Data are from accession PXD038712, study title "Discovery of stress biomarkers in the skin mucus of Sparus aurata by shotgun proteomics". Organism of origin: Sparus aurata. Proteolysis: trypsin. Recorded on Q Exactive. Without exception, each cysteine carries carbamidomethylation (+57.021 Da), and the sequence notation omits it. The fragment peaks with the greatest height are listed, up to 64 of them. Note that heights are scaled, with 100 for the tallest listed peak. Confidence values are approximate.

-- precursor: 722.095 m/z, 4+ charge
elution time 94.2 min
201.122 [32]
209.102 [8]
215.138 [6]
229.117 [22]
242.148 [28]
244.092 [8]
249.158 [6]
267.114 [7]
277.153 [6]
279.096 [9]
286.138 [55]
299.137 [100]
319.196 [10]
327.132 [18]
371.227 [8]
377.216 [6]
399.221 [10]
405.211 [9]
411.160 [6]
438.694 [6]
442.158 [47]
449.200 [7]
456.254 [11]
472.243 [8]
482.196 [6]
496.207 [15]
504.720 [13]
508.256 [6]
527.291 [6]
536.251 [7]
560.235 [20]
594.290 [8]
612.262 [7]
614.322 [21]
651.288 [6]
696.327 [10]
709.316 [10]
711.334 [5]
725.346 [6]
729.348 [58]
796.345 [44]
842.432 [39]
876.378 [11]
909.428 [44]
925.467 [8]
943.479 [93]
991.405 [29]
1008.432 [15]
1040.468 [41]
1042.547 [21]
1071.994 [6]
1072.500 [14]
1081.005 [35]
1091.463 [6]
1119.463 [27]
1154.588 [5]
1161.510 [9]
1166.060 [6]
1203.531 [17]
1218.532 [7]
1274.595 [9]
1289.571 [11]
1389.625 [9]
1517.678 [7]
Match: YYDLGLPYRDQTDDQVTIDSAHATK [almost certain]
Explained intensity: 59%
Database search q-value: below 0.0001
Source protein: Isocitrate dehydrogenase [NADP] (IDH2, A0A671XGY4)
Position in protein: 81-105
Peak assignments: {"a2": 299.137, "y9": 943.479, "y7": 729.348, "int(DLG)": 286.138, "b3": 442.158, "y8": 842.432, "y19(2+)": 1081.005, "int(VT)": 201.122, "int(DL)": 229.117, "y6": 614.322, "y10": 1042.547, "b2": 327.132, "y19-NH3(2+)": 1072.500, "y4": 456.254, "y3": 319.196, "int(DLGL)": 399.221, "int(YD)": 279.096, "int(AH)": 209.102, "y9-H2O": 925.467, "int(DQ)": 244.092, "y9(2+)": 472.243, "int(YDLG)": 449.200, "b5": 612.262, "y5": 527.291, "b6": 725.346, "y21(2+)": 1166.060, "y19-H2O(2+)": 1071.994, "int(TI)": 215.138, "int(DSAH)": 411.160, "y7-H2O": 711.334}
Likely interfering peptide: GALYMISDASGTMK, charge 2, m/z 722.84; its peaks: b3 242.148, b4 405.211, b5 536.251, y6 594.290, y7 709.316, y8 796.345, y9 909.428, y10 1040.468, y11 1203.531